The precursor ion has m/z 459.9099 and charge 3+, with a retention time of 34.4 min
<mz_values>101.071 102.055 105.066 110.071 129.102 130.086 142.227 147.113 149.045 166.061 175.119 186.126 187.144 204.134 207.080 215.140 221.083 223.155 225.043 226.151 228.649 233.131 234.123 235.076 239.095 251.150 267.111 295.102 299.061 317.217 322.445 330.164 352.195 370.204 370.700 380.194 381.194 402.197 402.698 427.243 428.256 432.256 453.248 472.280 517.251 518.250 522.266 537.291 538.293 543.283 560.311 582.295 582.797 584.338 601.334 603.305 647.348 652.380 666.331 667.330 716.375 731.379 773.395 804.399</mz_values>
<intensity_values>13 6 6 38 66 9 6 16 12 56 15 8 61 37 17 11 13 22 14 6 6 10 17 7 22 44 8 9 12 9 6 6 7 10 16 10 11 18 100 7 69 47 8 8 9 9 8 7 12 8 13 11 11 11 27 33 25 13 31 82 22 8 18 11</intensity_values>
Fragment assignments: 175.119: y1 +R; 432.256: y4 +GTV; 560.311: y5 +Q; 647.348: y6 +S; 518.250: y10^2+; 582.295: y11^2+ +K; 215.140: b2 +TL; 584.338: b6; 731.379: b7 +M(ox); 543.283: y5-NH3; 187.144: a2; 101.071: imm. Q; 582.797: y11^2+ 13C
Best match: TLKPSGM(ox)SQGTVR, 99%
PTMs: oxidation on M7; Chemical formula: C56H100N18O20S; Precursor error: -0.2 ppm; Intensity explained: 19%; Residues whose order the peaks leave open: T1-L2, P4-G6, G10-V12

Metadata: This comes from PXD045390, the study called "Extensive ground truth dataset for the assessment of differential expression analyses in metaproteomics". Protease for the digest: trypsin. The instrument in this experiment was Orbitrap Exploris 480; ions were fragmented by HCD.